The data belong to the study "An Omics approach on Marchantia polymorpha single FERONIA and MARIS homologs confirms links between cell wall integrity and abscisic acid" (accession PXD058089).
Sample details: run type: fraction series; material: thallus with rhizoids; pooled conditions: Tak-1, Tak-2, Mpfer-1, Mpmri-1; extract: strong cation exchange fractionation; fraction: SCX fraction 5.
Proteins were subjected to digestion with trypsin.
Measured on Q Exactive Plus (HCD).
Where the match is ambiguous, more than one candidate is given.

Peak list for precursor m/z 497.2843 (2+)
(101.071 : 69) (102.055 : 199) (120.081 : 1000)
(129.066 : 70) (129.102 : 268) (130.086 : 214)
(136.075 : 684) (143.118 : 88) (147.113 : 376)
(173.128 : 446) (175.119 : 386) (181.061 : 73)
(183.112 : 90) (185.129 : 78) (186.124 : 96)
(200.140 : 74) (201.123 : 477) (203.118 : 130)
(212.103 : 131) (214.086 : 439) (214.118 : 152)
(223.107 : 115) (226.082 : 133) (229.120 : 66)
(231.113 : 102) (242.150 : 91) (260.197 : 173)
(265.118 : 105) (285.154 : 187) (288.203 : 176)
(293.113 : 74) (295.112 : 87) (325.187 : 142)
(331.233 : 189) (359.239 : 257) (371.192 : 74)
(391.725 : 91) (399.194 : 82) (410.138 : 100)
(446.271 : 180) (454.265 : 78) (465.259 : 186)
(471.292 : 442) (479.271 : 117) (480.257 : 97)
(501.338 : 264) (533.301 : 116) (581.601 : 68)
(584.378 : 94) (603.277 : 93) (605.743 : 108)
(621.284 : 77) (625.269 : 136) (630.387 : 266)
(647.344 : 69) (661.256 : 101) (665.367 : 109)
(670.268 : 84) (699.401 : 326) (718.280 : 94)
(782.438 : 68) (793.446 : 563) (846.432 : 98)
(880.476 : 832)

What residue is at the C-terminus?
Lysine (K)

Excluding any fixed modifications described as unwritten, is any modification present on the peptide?
No reportable modification.

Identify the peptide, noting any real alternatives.
* ISYEGLALK [secure]

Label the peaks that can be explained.
147.11: y1 | 260.20: y2 | 331.23: y3 | 501.34: y5 | 630.39: y6 | 793.45: y7 | 880.48: y8 | 201.12: b2 | 129.10: y1-H2O | 130.09: y1-NH3 | 183.11: b2-H2O | 173.13: a2 | 242.15: internal GLA | 371.19: internal EGLA | 102.06: Imm-E | 136.08: Imm-Y

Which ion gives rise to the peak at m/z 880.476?
Ion: y8. m/z: 880.476. Corresponds to the last 8 residues (SYEGLALK), charge 1+.